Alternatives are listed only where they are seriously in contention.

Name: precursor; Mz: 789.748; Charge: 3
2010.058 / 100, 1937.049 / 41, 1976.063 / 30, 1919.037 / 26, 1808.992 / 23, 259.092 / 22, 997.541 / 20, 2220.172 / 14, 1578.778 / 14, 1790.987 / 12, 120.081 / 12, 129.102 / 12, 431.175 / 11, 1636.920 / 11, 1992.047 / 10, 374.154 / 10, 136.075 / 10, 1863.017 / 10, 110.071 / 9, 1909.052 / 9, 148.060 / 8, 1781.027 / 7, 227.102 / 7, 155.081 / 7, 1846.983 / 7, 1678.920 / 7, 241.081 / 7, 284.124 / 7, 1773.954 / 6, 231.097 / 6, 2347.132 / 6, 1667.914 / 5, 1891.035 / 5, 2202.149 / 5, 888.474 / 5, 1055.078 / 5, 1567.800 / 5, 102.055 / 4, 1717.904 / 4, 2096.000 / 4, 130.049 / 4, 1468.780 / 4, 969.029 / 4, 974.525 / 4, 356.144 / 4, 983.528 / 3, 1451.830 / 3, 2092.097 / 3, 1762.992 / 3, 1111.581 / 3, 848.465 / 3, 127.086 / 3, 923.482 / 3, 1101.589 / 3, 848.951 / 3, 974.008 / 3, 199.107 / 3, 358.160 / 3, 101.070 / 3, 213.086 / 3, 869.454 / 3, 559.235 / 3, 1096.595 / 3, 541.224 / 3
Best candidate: EEVPQSRPILYRQVLQGPEE
Estimated confidence: 90%
Modifications: none | Calculated mass: 2366.2230 Da | Share of listed intensity explained: 73% | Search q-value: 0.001 | From protein: Proline-rich acidic protein 1 (Prap1, Q80XD8) | Residues: 118-137 | Species: Mus musculus | Order not shown by the fragments: P4-R12, Q13-V14, P18-E19
Interpreted peaks:
| m/z | ion |
|---|---|
| 148.06 | y1 |
| 374.15 | y3 |
| 431.18 | y4 |
| 559.24 | y5 |
| 2010.06 | y17 |
| 1055.08 | y18 2+ |
| 259.09 | b2 |
| 358.16 | b3 |
| 1468.78 | b12 |
| 848.47 | b14 2+ |
| 1808.99 | b15 |
| 1937.05 | b16 |
| 969.03 | b16 2+ |
| 997.54 | b17 2+ |
| 2220.17 | b19 |
| 130.05 | y1-H2O |
| 356.14 | y3-H2O |
| 541.22 | y5-H2O |
| 1992.05 | y17-H2O |
| 2092.10 | y18-NH3 |
| 241.08 | b2-H2O |
| 1790.99 | b15-H2O |
| 1919.04 | b16-H2O |
| 1976.06 | b17-H2O |
| 2202.15 | b19-H2O |
| 1101.59 | b19-H2O 2+ |
| 102.06 | a1 |
| 231.10 | a2 |
| 1909.05 | a16 |
| 127.09 | GP-CO internal |
| 155.08 | GP internal |
| 199.11 | PE-CO internal |
| 227.10 | PE internal |
| 284.12 | GPE internal |
| 101.07 | imm Q |
| 136.08 | imm Y |

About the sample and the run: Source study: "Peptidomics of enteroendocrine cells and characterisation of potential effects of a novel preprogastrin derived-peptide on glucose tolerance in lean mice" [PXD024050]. Sample organism: Mus musculus. No protease was added before measurement. Instrument: Q Exactive.